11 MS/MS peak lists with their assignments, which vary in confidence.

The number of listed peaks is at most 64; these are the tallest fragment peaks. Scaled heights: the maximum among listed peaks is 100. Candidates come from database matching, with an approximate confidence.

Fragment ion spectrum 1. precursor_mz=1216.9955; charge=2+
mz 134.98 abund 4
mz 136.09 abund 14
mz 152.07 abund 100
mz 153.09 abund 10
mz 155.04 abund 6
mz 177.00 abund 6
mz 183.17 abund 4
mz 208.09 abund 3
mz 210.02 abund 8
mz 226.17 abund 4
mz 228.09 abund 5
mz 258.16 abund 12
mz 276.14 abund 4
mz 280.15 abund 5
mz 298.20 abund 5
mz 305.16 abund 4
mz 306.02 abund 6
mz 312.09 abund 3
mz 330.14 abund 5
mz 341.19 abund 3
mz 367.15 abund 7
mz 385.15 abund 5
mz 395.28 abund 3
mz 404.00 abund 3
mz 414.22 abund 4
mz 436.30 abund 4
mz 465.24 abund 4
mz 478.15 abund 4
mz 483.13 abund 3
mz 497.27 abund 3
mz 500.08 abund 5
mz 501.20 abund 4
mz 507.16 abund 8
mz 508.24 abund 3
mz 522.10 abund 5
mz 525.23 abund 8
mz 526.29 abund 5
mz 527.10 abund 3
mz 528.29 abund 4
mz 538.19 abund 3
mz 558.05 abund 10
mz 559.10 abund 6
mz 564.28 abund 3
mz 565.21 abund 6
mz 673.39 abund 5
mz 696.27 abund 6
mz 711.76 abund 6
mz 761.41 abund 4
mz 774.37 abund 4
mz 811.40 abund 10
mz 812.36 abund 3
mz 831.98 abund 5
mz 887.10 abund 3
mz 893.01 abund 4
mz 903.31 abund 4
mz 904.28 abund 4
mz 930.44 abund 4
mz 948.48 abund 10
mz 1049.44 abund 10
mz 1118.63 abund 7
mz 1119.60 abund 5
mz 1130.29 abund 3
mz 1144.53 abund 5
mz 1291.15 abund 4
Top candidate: none found

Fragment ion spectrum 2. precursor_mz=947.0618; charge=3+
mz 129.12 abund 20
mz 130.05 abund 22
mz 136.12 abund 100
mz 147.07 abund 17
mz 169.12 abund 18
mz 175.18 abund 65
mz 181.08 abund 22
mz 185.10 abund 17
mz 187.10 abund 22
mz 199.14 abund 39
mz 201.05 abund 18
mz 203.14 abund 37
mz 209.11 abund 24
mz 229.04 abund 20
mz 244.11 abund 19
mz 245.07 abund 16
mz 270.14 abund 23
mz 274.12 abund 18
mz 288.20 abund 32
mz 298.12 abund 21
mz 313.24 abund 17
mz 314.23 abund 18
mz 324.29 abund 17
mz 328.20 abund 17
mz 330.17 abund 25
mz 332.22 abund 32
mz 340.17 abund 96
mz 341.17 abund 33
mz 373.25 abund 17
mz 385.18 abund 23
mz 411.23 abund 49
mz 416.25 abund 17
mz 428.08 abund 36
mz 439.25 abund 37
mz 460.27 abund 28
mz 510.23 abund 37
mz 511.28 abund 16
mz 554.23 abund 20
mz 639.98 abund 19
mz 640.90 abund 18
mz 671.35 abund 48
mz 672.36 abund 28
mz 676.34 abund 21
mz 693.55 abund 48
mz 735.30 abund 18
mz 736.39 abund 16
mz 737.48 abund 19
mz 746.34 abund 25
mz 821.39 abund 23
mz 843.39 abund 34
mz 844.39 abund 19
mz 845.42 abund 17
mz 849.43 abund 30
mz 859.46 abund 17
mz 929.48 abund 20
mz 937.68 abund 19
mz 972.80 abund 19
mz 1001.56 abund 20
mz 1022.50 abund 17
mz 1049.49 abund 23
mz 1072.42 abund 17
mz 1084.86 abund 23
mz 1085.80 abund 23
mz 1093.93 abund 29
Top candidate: no confident match

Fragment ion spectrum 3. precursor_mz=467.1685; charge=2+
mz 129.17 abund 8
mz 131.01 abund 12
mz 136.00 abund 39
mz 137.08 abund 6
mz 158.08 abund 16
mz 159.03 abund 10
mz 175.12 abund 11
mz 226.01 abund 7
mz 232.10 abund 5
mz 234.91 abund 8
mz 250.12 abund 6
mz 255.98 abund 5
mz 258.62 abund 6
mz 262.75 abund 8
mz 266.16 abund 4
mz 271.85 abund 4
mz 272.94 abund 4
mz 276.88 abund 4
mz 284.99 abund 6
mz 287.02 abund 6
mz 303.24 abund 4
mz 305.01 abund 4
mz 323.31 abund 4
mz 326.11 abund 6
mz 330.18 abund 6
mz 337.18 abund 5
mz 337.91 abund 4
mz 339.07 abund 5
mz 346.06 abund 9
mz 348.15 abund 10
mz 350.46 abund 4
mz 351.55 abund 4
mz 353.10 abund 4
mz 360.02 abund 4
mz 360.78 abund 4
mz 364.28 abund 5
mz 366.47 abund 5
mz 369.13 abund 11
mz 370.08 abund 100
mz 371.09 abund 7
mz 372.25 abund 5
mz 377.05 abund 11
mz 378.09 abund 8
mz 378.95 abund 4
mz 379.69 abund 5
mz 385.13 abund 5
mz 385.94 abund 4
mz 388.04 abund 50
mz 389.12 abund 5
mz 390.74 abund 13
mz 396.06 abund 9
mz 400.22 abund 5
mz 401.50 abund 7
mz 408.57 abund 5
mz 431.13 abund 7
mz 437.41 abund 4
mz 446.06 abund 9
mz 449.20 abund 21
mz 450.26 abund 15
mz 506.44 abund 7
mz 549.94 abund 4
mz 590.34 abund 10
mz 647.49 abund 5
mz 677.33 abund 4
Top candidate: SASGS[Phospho]SSDR (prob. 40%); alternatively SASGSS[Phospho]SDR (prob. 40%); alternatively SAS[Phospho]GSSSDR (prob. 10%); alternatively SASGSSS[Phospho]DR (prob. 5%)
Fragment matches (best match):
| m/z | ion |
|---|---|
| 131.01 | a2 |
| 158.08 | y1-17 |
| 175.12 | y1 |
| 284.99 | b4-18 |
| 377.05 | y3 |
| 388.04 | y7^2+ |
| 590.34 | y6-98 |
| 677.33 | y7-98 |

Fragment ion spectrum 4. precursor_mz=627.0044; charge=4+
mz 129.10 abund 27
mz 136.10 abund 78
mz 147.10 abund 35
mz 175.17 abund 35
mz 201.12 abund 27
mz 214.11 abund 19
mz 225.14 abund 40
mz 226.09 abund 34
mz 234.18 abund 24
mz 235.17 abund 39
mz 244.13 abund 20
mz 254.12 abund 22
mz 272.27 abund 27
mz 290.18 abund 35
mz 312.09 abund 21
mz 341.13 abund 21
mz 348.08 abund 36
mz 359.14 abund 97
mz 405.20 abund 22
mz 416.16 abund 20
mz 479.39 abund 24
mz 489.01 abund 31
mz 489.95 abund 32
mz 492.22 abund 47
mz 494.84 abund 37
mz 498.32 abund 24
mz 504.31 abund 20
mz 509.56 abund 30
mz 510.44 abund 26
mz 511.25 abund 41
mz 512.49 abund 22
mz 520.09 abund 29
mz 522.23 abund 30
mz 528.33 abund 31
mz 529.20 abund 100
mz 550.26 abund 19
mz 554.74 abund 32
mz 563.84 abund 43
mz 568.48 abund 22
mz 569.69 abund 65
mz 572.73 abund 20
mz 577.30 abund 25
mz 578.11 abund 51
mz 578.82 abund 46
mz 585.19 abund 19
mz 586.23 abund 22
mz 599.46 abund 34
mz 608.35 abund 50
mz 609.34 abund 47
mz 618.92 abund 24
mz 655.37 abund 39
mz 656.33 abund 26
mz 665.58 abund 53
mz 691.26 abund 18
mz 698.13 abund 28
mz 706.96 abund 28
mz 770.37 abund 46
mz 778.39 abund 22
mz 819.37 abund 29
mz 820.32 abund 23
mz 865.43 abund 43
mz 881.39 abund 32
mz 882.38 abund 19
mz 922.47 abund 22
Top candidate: HSGFSTSDHSTANT[Phospho]PQDYSGNSK (prob. 85%)
Backbone bonds with an ion: 13 of 22
Fragment matches:
| m/z | ion |
|---|---|
| 129.10 | y1-18 |
| 136.10 | imm. Y |
| 147.10 | y1 |
| 225.14 | b2 |
| 234.18 | y2 |
| 254.12 | a3 |
| 348.08 | y3 |
| 405.20 | y4 |
| 492.22 | y5 |
| 522.23 | b10^2+ |
| 572.73 | b11^2+ |
| 608.35 | b12^2+ |
| 655.37 | y6 |
| 665.58 | b13^2+ |
| 706.96 | b14-98^2+ |
| 770.37 | y7 |
| 819.37 | b8 |

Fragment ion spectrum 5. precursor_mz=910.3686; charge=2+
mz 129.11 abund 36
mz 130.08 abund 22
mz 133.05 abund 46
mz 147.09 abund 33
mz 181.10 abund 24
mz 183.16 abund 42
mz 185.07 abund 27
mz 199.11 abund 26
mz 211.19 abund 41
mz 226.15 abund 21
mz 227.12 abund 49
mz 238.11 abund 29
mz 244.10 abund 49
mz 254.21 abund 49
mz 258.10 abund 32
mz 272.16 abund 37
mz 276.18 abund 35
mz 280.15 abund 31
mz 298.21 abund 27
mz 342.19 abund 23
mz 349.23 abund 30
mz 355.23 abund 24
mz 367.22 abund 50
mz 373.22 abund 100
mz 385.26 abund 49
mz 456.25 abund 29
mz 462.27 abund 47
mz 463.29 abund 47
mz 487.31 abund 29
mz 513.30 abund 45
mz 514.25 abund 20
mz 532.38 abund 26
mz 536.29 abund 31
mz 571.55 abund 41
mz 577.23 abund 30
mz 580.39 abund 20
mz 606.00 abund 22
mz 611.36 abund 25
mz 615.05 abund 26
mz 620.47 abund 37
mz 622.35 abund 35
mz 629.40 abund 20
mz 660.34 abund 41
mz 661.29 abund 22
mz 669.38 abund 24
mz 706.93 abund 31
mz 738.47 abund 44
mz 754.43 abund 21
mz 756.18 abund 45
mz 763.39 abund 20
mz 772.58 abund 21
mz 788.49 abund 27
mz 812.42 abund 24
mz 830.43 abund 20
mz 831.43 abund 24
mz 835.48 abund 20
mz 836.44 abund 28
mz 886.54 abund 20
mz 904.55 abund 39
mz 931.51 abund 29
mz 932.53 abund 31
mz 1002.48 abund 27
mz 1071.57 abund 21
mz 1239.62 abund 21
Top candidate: LPSSPAS[Phospho]PS[Phospho]PKGT[Phospho]PEK (prob. 60%); alternatively LPSS[Phospho]PASPS[Phospho]PKGT[Phospho]PEK (prob. 30%); alternatively LPS[Phospho]SPASPS[Phospho]PKGT[Phospho]PEK (prob. 10%)
Fragment matches (best match):
| m/z | ion |
|---|---|
| 129.11 | y1-18 |
| 147.09 | y1 |
| 183.16 | a2 |
| 211.19 | b2 |
| 276.18 | y2 |
| 280.15 | b3-18 |
| 298.21 | b3 |
| 355.23 | y3-18 |
| 367.22 | b4-18 |
| 373.22 | y3 |
| 385.26 | b4 |
| 456.25 | y4-98 |
| 513.30 | y5-98 |
| 514.25 | y5-98 isotope |
| 611.36 | y5 |
| 622.35 | b7-98 |
| 669.38 | y12-98^2+ |
| 738.47 | y7-98 |
| 788.49 | b15-98^2+ |
| 836.44 | y7 |
| 886.54 | b9-98 |
| 1002.48 | y9-98 |

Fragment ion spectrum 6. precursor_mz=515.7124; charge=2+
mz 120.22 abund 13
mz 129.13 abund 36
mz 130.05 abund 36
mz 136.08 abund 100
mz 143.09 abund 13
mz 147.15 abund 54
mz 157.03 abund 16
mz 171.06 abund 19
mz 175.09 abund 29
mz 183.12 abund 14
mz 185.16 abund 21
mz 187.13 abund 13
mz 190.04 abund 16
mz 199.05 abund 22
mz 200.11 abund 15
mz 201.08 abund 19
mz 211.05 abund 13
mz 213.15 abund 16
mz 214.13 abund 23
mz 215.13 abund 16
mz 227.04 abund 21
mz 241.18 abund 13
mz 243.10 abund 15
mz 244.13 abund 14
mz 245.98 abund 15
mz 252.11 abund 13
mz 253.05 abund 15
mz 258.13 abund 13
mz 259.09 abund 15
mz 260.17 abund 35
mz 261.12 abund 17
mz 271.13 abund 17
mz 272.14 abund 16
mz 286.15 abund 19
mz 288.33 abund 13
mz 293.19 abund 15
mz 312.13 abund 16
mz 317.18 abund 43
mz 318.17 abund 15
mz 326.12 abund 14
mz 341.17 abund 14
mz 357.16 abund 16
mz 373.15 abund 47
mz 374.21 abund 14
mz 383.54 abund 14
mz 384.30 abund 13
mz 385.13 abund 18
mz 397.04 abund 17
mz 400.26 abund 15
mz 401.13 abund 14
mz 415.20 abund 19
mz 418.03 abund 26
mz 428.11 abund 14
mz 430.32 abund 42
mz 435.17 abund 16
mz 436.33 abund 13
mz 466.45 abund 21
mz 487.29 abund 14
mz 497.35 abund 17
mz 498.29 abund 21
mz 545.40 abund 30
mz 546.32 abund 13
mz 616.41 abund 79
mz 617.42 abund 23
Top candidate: not identified

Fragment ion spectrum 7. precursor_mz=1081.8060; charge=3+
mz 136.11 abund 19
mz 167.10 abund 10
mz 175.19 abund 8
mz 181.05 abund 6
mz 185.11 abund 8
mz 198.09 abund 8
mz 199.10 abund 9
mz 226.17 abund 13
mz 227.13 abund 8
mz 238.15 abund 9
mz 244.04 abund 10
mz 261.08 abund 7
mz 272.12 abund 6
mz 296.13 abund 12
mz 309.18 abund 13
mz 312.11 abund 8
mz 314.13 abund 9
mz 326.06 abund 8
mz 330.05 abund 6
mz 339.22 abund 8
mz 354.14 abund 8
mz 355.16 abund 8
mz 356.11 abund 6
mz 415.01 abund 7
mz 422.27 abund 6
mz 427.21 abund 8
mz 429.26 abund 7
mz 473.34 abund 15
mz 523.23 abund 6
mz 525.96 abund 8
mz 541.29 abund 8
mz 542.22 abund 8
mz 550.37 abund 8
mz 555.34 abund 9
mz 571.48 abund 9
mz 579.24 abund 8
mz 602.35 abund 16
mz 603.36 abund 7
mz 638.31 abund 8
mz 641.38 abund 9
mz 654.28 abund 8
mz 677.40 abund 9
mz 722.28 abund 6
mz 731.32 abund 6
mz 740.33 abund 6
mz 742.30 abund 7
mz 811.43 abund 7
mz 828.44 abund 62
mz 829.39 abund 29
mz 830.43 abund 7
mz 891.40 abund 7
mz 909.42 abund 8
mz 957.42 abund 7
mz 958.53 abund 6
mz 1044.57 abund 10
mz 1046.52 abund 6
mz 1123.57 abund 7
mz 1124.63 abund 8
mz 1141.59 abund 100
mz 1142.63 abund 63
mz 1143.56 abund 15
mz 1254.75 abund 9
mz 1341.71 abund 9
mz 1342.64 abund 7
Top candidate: no reliable match

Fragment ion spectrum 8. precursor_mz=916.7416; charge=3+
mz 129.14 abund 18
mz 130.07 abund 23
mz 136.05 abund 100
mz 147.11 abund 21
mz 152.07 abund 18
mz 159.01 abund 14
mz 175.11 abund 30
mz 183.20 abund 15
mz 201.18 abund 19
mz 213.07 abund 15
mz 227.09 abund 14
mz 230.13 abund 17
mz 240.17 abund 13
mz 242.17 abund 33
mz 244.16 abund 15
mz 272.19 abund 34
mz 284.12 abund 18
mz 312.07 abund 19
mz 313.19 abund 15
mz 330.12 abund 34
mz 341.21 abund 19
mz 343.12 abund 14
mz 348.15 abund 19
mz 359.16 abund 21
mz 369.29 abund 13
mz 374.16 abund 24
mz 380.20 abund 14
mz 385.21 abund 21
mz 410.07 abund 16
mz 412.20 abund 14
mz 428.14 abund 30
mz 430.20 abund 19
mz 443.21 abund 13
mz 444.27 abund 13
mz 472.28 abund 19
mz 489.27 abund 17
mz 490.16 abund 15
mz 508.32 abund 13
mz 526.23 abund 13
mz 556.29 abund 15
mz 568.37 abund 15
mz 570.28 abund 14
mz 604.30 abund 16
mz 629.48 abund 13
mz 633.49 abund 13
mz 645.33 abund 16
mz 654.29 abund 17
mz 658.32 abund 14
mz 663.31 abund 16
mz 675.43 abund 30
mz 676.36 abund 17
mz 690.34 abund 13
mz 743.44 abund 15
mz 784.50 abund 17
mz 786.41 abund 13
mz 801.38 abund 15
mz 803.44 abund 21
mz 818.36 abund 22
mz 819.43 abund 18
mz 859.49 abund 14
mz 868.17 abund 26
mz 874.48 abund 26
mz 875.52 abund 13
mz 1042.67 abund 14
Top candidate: no peptide assigned

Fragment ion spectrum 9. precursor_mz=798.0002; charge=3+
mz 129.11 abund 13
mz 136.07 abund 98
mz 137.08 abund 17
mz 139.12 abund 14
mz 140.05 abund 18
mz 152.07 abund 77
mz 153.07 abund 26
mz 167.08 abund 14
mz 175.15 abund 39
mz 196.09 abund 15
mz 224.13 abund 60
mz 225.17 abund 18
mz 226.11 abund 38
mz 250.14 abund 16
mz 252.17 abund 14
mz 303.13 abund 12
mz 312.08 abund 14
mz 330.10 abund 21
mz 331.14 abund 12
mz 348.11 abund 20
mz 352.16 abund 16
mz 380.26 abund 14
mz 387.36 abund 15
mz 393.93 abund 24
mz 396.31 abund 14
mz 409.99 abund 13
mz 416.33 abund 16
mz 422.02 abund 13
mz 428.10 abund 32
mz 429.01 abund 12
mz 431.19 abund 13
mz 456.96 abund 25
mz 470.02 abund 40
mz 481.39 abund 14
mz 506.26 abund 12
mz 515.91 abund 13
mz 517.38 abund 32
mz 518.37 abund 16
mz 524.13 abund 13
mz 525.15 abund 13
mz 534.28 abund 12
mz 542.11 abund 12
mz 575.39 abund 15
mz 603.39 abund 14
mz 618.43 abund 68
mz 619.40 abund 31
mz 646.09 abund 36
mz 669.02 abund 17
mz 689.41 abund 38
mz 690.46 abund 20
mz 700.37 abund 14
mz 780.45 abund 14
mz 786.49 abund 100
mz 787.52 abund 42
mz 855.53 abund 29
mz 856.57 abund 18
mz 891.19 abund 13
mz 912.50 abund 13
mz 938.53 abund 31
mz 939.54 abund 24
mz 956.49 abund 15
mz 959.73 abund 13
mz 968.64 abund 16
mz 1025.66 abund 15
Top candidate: no peptide assigned

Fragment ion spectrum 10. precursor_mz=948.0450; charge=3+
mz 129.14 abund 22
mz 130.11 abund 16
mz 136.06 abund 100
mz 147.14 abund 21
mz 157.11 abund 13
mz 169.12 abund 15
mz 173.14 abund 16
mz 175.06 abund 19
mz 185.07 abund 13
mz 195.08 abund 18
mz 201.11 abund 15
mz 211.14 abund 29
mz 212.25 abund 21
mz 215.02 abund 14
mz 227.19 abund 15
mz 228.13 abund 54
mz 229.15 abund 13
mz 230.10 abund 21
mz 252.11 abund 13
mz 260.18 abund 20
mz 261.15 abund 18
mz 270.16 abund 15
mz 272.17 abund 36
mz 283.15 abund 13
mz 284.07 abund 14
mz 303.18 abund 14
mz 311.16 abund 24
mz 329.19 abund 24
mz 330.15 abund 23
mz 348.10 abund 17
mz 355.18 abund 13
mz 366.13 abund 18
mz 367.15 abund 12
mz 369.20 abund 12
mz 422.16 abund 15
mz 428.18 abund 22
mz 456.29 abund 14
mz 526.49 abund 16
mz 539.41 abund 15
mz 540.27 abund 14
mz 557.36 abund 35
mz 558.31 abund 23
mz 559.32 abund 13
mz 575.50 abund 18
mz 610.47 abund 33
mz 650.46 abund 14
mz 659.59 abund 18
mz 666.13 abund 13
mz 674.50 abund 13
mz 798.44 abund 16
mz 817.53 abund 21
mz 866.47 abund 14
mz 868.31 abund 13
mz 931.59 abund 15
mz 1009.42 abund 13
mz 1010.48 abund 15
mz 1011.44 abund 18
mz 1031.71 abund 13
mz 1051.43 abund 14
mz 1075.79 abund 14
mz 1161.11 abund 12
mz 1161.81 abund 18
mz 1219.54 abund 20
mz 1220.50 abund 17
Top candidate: no confident match

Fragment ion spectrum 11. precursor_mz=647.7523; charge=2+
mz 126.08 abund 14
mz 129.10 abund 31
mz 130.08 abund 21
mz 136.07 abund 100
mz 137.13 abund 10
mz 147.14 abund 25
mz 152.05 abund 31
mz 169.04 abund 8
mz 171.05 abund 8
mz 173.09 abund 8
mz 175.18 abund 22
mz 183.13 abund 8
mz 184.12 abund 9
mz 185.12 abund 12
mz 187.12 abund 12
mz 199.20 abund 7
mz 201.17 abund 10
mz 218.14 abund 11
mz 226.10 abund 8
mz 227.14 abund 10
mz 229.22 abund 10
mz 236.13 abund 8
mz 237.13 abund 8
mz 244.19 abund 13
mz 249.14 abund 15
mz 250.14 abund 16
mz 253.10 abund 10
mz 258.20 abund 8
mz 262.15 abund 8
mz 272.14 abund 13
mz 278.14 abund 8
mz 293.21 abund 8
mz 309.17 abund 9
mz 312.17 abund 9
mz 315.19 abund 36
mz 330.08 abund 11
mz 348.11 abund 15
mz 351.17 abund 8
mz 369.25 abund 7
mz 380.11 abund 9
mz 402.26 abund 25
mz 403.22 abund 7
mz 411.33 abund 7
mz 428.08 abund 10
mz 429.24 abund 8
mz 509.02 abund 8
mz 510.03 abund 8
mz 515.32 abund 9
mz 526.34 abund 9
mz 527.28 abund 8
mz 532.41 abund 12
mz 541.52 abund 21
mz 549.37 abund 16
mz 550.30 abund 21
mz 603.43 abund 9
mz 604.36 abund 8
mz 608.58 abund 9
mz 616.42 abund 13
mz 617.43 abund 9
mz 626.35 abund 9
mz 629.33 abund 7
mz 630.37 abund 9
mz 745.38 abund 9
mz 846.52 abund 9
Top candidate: S[Phospho]NS[Phospho]TETLSPAK (prob. 85%); alternatively S[Phospho]NST[Phospho]ETLSPAK (prob. 10%)
Backbone bonds with an ion: 8 of 10
Fragment matches (best match):
| m/z | ion |
|---|---|
| 129.10 | y1-18 |
| 147.14 | y1 |
| 184.12 | b2-98 |
| 201.17 | y2-17 |
| 218.14 | y2 |
| 258.20 | y5^2+ |
| 315.19 | y3 |
| 351.17 | b3-98 |
| 402.26 | y4 |
| 403.22 | y4 isotope |
| 515.32 | y5 |
| 616.42 | y6 |
| 745.38 | y7 |
| 846.52 | y8 |

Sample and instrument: The sample originates from Mus musculus. Acquisition was done on Orbitrap Fusion Lumos. Expect fragment mass errors of up to 0.5 m/z.